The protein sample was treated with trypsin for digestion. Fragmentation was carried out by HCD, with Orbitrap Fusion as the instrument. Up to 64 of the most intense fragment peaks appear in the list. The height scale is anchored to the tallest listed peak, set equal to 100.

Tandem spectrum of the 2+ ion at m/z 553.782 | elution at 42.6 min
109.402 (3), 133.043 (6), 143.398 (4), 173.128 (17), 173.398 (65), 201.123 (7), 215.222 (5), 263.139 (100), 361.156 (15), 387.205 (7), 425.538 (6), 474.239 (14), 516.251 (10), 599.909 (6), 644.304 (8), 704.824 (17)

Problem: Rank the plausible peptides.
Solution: SIC[+57.0215]LLEQPF (confidence 99%)

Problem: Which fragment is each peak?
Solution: 263.139 y2, 173.128 a2, 361.156 b3, 474.239 b4, 516.251 internal C[+57.0215]LLE, 387.205 internal IC[+57.0215]L, 201.123 b2, 133.043 Imm-C(cam)

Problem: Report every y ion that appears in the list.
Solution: y2.

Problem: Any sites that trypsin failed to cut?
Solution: It has none.

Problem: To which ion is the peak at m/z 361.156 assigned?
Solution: That's b3 at m/z 361.156, in other words the first 3 residues (SIC), charge 1+.